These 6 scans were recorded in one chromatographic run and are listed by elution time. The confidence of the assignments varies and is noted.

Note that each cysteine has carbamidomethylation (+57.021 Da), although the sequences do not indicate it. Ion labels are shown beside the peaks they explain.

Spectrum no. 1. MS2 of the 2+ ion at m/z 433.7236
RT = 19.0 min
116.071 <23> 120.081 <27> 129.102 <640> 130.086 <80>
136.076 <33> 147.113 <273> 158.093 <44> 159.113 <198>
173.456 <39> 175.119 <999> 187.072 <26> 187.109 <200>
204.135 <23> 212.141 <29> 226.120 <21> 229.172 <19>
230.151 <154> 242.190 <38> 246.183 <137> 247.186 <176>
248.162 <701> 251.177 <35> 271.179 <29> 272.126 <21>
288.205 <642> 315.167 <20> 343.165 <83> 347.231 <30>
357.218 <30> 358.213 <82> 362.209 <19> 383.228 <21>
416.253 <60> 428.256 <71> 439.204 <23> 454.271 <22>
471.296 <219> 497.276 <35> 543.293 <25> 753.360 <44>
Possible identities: no reliable match

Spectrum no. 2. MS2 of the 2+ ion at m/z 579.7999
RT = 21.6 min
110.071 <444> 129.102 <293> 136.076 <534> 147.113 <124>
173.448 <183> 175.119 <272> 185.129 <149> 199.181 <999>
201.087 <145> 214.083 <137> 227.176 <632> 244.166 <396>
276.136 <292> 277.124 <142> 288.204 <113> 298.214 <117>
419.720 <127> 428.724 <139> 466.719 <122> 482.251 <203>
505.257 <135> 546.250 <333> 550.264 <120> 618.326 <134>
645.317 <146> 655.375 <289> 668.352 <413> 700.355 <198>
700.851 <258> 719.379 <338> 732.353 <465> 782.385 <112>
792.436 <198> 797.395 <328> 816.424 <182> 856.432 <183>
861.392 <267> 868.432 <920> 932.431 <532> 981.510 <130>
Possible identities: none found

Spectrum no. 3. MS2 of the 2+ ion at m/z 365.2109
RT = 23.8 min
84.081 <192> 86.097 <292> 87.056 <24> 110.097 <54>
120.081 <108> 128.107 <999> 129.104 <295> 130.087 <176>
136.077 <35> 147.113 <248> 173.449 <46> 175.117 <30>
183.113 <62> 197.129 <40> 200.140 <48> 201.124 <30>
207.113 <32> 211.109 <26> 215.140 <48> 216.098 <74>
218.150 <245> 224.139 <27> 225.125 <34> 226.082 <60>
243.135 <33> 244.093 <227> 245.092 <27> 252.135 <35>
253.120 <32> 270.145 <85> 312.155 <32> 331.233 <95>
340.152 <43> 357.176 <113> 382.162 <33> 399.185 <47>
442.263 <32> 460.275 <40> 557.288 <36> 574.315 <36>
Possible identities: not identified

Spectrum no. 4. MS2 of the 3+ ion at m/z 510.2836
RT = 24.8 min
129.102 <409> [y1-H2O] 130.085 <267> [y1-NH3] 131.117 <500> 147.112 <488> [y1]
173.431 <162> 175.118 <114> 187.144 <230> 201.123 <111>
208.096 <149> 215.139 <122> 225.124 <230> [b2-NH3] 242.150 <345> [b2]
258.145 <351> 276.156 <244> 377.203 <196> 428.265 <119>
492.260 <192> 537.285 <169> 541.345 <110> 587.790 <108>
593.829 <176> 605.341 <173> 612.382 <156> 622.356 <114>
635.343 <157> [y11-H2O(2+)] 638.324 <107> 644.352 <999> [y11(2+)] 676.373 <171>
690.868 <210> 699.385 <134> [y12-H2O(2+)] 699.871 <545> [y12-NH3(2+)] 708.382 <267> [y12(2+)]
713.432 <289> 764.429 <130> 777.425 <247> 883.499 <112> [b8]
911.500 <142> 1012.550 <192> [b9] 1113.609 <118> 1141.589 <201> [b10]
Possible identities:
- LQKAKAENEEQLK, fairly confident
Modifications: none
Molecular formula: C65H113N19O23
Organism: Fusobacterium nucleatum

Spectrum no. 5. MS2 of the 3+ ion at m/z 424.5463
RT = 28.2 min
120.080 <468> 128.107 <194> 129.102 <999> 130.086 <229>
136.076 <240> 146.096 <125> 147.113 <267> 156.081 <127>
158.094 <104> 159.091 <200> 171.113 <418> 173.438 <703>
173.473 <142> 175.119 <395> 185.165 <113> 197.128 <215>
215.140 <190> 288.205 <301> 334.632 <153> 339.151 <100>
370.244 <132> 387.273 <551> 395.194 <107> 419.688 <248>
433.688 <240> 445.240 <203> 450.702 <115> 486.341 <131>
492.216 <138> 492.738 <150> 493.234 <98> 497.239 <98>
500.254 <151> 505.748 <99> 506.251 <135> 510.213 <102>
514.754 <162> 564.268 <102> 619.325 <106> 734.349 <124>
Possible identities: none found

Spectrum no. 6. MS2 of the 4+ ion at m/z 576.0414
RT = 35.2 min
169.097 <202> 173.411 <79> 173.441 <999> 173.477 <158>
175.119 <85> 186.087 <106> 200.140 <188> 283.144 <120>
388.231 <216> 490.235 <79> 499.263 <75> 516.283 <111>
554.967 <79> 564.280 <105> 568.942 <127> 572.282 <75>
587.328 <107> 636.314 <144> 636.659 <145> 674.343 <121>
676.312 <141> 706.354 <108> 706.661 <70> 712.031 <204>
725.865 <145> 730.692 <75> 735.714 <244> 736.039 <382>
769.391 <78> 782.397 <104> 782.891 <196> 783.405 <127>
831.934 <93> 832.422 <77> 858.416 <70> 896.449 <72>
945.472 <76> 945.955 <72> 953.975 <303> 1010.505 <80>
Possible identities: none found

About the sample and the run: Species: Fusobacterium nucleatum subsp. nucleatum ATCC 23726. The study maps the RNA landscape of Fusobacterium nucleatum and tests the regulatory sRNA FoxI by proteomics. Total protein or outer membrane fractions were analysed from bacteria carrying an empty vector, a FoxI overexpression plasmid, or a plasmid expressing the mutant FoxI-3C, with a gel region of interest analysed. Sample details: strain: ATCC 23726. The digesting enzyme was trypsin. The fragmentation method was HCD, and the measurements were made on Orbitrap Fusion.